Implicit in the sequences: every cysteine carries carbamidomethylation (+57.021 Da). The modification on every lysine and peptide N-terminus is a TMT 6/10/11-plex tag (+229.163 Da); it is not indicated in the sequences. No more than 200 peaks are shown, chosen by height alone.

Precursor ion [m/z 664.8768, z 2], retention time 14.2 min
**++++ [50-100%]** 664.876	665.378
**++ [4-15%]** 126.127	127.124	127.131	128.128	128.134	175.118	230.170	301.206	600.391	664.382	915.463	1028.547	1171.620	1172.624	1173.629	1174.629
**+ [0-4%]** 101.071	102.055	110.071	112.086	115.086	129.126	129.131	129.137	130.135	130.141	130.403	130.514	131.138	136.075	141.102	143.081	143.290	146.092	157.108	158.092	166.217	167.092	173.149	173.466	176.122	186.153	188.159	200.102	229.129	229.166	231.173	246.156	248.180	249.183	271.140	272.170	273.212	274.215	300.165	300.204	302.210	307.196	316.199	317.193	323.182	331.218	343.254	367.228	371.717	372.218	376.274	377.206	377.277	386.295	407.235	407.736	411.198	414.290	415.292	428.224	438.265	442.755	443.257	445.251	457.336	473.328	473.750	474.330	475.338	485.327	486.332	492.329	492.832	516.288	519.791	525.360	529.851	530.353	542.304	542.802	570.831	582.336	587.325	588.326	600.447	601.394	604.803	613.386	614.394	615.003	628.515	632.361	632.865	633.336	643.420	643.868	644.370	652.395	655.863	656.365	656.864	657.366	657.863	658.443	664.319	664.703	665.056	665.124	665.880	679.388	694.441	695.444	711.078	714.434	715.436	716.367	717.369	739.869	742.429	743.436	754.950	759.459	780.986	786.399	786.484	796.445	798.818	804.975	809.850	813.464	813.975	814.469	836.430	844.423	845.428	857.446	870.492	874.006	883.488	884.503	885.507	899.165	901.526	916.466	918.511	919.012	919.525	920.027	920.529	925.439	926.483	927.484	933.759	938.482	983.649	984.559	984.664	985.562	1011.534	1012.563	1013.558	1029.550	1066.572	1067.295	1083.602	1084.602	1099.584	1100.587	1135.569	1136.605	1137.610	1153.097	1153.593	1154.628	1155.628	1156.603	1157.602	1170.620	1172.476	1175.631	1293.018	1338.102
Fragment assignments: 175.118 = y1 +R, 246.156 = y2 +A, 317.193 = y3 +A, 445.251 = y4 +Q, 516.288 = y5 +A, 587.325 = y6 +A, 716.367 = y7 +E, 844.423 = y8 +Q, 915.463 = y9 +A, 1028.547 = y10 +I, 301.206 = b1 +A, 414.290 = b2 +I, 485.327 = b3 +A, 613.386 = b4 +Q, 742.429 = b5 +E, 813.464 = b6 +A, 884.503 = b7 +A, 1012.563 = b8 +Q, 1083.602 = b9 +A, 1154.628 = b10 +A, 157.108 = y1-H2O, 158.092 = y1-NH3, 229.129 = y2-NH3, 300.165 = y3-NH3, 428.224 = y4-NH3, 796.445 = b6-NH3, 1066.572 = b9-NH3, 273.212 = a1, 386.295 = a2, 457.336 = a3, 714.434 = a5, 984.559 = a8, 656.365 = precursor-NH3++, 664.876 = precursor++, 115.086 = int. AA-CO, 143.081 = int. AA, 200.102 = int. AQ, 271.140 = int. AAQ, 101.071 = imm(Q), 102.055 = imm(E), 112.086 = imm(R-NH3), 230.170 = tag ion, 126.127 = reporter ion, 127.124 = reporter ion, 127.131 = reporter ion, 128.128 = reporter ion, 128.134 = reporter ion, 129.126 = reporter ion, 129.131 = reporter ion, 129.137 = reporter ion, 130.135 = reporter ion, 130.141 = reporter ion, 131.138 = reporter ion, 176.122 = y1 iso1, 231.173 = tag ion iso1, 274.215 = a1 iso1, 302.210 = b1 iso1, 415.292 = b2 iso1, 486.332 = b3 iso1, 588.326 = y6 iso1, 614.394 = b4 iso1, 656.864 = precursor-NH3++ iso1, 657.366 = precursor-NH3++ iso2, 657.863 = precursor-NH3++ iso3, 665.378 = precursor++ iso1, 665.880 = precursor++ iso2, 715.436 = a5 iso1, 717.369 = y7 iso1, 743.436 = b5 iso1, 814.469 = b6 iso1, 845.428 = y8 iso1, 885.507 = b7 iso1, 916.466 = y9 iso1, 985.562 = a8 iso1, 1013.558 = b8 iso1, 1029.550 = y10 iso1, 1084.602 = b9 iso1, 1155.628 = b10 iso1
First choice: AIAQEAAQAAR [99%]
Modified residues: only the fixed ones; Calculated monoisotopic mass: 1327.7411 Da; Mass error: -1.5 ppm; Share of listed intensity explained: 73%; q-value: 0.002; Source protein: Putative F-box protein (CTHT_0061580, G0SFC7); Residues whose order the peaks leave open: none

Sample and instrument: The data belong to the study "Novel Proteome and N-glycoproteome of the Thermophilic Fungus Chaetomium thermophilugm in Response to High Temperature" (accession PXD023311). Sample from Thermochaetoides thermophila. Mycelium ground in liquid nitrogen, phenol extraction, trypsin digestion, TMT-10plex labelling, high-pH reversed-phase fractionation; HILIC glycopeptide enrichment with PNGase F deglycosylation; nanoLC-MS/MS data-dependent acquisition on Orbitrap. Conditions of this sample: strain: CGMCC 3.17990; material: mycelium; medium: CCM medium; time: 3 days growth; temperature: 30, 50 and 55 °C mixed in one TMT set; fraction: 18. The protein sample was treated with trypsin for digestion. Precursors were fragmented using HCD; instrument: Q Exactive Plus.